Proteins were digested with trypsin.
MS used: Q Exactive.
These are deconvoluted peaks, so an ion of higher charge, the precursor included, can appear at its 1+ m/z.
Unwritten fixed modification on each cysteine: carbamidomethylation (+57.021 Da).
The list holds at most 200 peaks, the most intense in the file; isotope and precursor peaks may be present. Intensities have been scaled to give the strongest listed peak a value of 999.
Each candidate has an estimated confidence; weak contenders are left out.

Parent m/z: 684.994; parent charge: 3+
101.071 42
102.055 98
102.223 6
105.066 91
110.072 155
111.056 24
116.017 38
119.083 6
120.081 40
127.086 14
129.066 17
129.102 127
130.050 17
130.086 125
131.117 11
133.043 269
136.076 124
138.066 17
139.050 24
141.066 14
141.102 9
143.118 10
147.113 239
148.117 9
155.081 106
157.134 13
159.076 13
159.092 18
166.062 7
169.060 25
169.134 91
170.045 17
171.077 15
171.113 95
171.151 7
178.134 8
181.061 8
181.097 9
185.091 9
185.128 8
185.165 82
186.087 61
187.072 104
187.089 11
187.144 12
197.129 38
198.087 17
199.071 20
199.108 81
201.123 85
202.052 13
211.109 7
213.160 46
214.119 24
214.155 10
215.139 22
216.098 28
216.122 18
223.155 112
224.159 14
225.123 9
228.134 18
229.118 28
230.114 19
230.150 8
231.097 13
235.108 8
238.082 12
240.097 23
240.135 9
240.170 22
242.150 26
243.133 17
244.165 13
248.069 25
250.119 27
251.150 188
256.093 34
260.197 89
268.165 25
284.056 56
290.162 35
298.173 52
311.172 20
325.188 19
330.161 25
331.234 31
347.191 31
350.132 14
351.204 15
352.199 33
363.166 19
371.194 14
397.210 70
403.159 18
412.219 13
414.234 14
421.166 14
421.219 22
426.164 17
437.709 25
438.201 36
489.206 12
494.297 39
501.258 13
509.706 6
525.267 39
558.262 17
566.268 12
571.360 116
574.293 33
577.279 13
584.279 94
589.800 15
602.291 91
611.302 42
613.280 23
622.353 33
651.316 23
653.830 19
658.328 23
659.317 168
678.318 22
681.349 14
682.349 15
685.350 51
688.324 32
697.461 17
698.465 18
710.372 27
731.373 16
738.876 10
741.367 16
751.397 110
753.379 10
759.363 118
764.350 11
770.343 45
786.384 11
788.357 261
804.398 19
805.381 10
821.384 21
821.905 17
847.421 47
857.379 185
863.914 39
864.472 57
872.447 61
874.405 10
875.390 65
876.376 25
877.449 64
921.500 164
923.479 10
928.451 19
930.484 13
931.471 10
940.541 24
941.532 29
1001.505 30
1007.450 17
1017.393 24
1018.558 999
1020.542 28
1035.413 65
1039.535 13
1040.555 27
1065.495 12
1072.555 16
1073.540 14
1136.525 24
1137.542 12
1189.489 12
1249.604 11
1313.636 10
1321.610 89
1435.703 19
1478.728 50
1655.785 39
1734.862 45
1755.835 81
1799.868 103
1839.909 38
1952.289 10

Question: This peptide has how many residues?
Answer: The peptide is 18 residues long.

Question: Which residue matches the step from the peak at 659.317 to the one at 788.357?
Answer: For a gap of 129.040, the match is glutamate (E), with residue mass 129.043.

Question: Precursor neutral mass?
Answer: 2051.960 Da; that is (m/z − 1.00728) times 3.

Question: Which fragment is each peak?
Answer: y1 +K 147.113; y2 +I 260.197; y3 +A 331.234; y4 +Y 494.297; y5 +Q 622.353; y6 +E 751.397; y8 +GL 921.500; y9 +P 1018.558; y10++ +C 589.800; b2 +HI 251.150; b3 +T 352.199; b5 +SY 602.291; b6 +G 659.317; b6++ 330.161; b7 +E 788.357; b8 +S 875.390; b8++ 438.201; b9 +C 1035.413; b11 +PG 1189.489; y1-H2O 129.102; y1-NH3 130.086; b4-H2O 421.219; b5-H2O 584.279; b7-H2O 770.343; b8-H2O 857.379; a2 223.155; internal PG-CO 127.086; internal GL-CO 143.118; internal PG 155.081; internal AI-CO 157.134; internal GE-CO 159.076; internal GE-H2O 169.060; internal GL 171.113; internal AI 185.128; internal GE 187.072; internal IT-CO 187.144; internal IT-H2O 197.129; internal IT 215.139; internal LE-H2O 225.123; internal YA 235.108; internal LE 243.133; internal SC 248.069; internal PGL 268.165; internal YGE 350.132; internal QYA 363.166; internal LEQ 371.194; internal PGLE 397.210; internal PGLEQ 525.267; Q immonium 101.071; E immonium 102.055; H immonium 110.072; C(cam) immonium 133.043; Y immonium 136.076; y1 M+1 148.117; a2 M+1 224.159

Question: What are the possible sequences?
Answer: {"HITSYGESCPGLEQYAIK": 0.99}

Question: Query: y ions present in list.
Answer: y1, y2, y3, y4, y5, y6, y8, y9 and y10.

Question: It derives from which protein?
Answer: T-complex protein 1 subunit theta isoform X1 (cct8, A0ACD6B7F7), residues 422 to 439.